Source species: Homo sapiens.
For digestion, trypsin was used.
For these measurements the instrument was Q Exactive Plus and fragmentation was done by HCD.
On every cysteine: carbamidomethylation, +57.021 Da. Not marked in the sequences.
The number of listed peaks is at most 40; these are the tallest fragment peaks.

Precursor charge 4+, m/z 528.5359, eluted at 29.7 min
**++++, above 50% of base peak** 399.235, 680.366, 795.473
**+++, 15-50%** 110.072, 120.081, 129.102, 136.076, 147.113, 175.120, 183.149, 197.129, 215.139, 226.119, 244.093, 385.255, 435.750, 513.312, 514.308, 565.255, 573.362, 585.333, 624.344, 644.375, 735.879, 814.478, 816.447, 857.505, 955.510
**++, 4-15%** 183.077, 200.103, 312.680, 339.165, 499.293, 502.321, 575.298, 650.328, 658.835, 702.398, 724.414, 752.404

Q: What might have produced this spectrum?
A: RLEPQQPLGHCPLAEPLR
Certainty: confident

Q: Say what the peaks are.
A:
175.12: y1 +R
385.26: y3 +PL
514.31: y4 +E
585.33: y5 +A
795.47: y7 +PL
955.51: y8 +C
575.30: y10++ +GH
680.37: y12++ +PL
399.24: b3 +RLE
624.34: b5 +PQ
312.68: b5++
752.40: b6 +Q
658.84: b11++
735.88: y13-NH3++
650.33: b11-NH3++
724.41: a6
226.12: internal-PQ
565.26: internal-PLGHC
110.07: imm. H

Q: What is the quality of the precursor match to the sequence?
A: Calculated m/z: 528.5349; error: +1.9 ppm.

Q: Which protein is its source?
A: Transcription factor Gibbin (AHDC1, Q5TGY3), residues 347 to 364.

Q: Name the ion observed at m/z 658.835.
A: m/z 658.835 corresponds to b11++, i.e. the first 11 residues (RLEPQQPLGHC), charge 2+.

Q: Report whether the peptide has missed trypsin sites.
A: Cleavage was missed after R1, for a total of 1.